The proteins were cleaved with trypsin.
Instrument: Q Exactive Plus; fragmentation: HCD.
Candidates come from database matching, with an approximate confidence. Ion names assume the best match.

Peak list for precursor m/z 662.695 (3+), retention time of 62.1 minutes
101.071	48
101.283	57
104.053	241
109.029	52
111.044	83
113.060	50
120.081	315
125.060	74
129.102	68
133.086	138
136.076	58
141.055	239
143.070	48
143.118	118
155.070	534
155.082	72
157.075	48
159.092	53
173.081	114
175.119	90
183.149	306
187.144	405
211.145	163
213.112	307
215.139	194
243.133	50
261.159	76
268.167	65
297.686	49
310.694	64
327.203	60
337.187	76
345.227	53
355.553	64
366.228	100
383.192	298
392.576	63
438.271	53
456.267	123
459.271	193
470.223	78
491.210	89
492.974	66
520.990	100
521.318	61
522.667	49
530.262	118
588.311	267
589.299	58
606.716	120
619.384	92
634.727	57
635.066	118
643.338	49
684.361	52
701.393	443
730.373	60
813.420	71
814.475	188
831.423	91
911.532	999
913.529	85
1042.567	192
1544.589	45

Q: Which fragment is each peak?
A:
y1 +R 175.119
y3 +IG 345.227
y4 +N 459.271
y5 +E 588.311
y6 +I 701.393
y7 +I 814.475
y8 +P 911.532
y8 2+ 456.267
y9 +M 1042.567
b2 +TL 215.139
b7 684.361
b8 +F 831.423
b8-H2O 813.420
a2 187.144
internal PG 155.082
internal PI-CO 183.149
internal PI 211.145
internal IE 243.133
internal FI 261.159
internal PGL 268.167
internal PGLD 383.192
internal PGLDF 530.262
imm M 104.053
imm F 120.081

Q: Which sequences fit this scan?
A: TLSPGLDFIMPIIENIGR
Match probability: 99%

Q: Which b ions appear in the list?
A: b2, b7 and b8.

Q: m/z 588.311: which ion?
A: For m/z 588.311, the assignment is y5: the last 5 residues (ENIGR), charge 1+.

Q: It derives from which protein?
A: Protein QmcA (A1356_09180, A0AA91DEQ6, Methylomonas koyamae), residues 43 to 60.